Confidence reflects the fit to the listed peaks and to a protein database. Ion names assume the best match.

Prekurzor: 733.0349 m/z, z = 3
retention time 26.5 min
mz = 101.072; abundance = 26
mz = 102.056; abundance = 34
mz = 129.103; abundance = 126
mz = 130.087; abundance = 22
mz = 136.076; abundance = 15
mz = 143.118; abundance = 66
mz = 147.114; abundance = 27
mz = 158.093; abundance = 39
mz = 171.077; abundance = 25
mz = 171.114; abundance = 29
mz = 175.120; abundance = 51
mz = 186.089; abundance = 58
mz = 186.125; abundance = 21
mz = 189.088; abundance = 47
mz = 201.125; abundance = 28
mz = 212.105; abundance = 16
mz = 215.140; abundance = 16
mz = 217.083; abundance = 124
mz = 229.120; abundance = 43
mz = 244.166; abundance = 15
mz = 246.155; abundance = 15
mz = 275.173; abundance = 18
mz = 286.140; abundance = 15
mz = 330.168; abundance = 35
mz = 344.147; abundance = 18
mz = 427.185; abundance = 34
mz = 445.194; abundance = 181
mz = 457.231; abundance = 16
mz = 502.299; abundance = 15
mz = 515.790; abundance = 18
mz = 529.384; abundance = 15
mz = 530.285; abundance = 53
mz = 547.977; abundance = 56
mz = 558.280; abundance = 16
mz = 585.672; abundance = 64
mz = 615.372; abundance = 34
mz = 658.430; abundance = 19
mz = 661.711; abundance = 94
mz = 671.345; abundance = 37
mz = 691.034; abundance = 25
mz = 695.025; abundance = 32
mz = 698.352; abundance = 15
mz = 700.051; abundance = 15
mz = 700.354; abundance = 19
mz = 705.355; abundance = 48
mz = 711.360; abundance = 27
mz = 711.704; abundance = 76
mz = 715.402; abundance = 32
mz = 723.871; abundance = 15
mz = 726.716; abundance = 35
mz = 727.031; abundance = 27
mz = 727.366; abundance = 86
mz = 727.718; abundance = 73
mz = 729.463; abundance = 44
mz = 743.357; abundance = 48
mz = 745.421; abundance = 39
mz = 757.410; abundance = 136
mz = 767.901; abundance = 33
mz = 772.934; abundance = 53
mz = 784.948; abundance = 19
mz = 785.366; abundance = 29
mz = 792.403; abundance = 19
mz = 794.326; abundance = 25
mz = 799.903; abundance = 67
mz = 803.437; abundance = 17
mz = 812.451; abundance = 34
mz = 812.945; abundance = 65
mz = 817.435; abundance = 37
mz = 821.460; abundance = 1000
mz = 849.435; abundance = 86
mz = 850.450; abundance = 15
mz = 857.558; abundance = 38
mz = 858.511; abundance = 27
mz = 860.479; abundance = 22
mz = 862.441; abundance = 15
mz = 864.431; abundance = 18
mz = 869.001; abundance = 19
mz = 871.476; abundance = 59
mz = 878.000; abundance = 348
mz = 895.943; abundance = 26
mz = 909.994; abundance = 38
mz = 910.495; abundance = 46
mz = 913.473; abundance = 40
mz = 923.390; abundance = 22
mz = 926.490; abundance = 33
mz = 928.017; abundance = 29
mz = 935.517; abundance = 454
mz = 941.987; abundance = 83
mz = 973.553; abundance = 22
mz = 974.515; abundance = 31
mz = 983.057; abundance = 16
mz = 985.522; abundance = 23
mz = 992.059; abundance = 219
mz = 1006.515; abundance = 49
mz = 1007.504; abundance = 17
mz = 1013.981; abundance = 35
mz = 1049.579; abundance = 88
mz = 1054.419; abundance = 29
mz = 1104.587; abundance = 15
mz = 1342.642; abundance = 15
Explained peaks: 102.056 = imm. E; 136.076 = imm. Y; 158.093 = a2; 175.120 = y1; 186.089 = b2; 671.345 = y17³⁺; 695.025 = y18³⁺; 711.360 = y12-CH4SO²⁺; 711.704 = precursor-CH4SO³⁺; 727.031 = precursor-H2O³⁺; 727.366 = precursor-NH3³⁺; 743.357 = y12²⁺; 767.901 = y13-CH4SO²⁺; 772.934 = b14²⁺; 799.903 = y13²⁺; 817.435 = y14-CH4SO²⁺; 849.435 = y14²⁺; 909.994 = y16-CH4SO²⁺; 910.495 = y16-CH4SO²⁺ isotope; 913.473 = y15²⁺; 941.987 = y16²⁺; 974.515 = y17-CH4SO²⁺; 1006.515 = y17²⁺
Rank 1: NAEGKVILYADRITESM(+15.99)DR
Match confidence: very likely, 90%
Mods: oxidation on M17; Chemical formula: C92H153N27O33S; Theoretical neutral mass: 2196.0845 Da; Precursor error: -0.7 ppm; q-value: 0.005; From protein: UvrABC system protein B (uvrB, A0A1M6C369); Observed mass: 2196.083 Da
Likely also present: TDIDLPWERTDKAEILRK (3+), giving 147.114 = y1; 217.083 = b2; 330.168 = b3; 445.194 = b4; 529.384 = y4; 558.280 = b5; 658.430 = y5; 729.463 = y6; 857.558 = y7; 1342.642 = b11

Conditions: Taxon: Desulfofundulus sp. TPOSR. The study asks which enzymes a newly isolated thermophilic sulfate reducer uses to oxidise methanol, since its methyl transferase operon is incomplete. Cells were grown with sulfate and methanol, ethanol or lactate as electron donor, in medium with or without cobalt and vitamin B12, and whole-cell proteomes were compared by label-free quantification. Cell pellets sonicated in Tris-HCl, reduced (DTT), denatured (urea), alkylated (acrylamide), protein aggregation capture on magnetic beads, trypsin digestion, C8 cleanup; nanoLC C18 50 min gradient, Orbitrap Exploris 480 MS/MS, label-free quantification. Sample details: strain: TPOSR (DSM 110707); genome: GCF_011393055.1; material: cells; treatment: lactate (20 mM) as electron donor; time: mid-exponential phase. Digestion of the proteins employed trypsin. Fragmentation: HCD; instrument: Orbitrap Exploris 480.